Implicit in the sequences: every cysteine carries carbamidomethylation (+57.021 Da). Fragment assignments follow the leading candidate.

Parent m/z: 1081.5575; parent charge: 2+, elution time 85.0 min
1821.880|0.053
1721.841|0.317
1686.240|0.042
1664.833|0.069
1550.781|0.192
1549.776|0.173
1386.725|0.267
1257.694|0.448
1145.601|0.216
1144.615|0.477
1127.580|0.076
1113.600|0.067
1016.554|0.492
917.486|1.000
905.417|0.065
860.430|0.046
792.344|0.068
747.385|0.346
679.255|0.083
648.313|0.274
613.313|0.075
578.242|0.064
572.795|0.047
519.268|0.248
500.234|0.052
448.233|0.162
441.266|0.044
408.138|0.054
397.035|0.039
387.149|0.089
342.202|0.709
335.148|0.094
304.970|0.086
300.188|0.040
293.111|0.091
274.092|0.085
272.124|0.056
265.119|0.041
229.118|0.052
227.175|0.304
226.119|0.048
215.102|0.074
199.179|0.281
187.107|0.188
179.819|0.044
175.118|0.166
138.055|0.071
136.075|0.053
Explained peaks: 175.12 -> y1 +R, 335.15 -> y2 +C, 448.23 -> y3 +L, 519.27 -> y4 +A, 648.31 -> y5 +E, 747.39 -> y6 +V, 917.49 -> y8 +GI, 1016.55 -> y9 +V, 1144.62 -> y10 +Q, 1257.69 -> y11 +L, 1386.73 -> y12 +E, 1549.78 -> y13 +Y, 1664.83 -> y14 +D, 1721.84 -> y15 +G, 227.18 -> b2 +IL, 342.20 -> b3 +D, 441.27 -> b4 +V, 613.31 -> b6 +GD, 905.42 -> b8 +YE, 1127.58 -> y10-NH3, 199.18 -> a2, 187.11 -> internal DV-CO, 215.10 -> internal DV, 229.12 -> internal LD, 265.12 -> internal YE-CO, 272.12 -> internal DVG, 293.11 -> internal YE, 387.15 -> internal DVGD, 408.14 -> internal DYE, 136.08 -> immonium Y, 1550.78 -> y13+i
Ranking: {"ILDVGDYELQVGIVEALCR": "very strong, 99%"}
Modified residues: only the fixed ones; Explained intensity: 86%; Backbone bonds with an ion: 16 of 18; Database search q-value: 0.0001; Taxon: Mus musculus; Order not fixed by the main ion series: G12-I13

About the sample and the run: The sample was obtained from Mus musculus. Lysis in urea/thiourea/SDS buffer, DTT reduction, IAM alkylation, trypsin digestion; high-pH reversed-phase fractionation into five fractions; Ultimate 3000 nanoLC with Q Exactive HF data-dependent MS/MS. Recorded for this sample: material: male germ cells; fraction: fraction 3. Digestion protease: trypsin. Acquisition details: instrument Q Exactive HF, fragmentation HCD.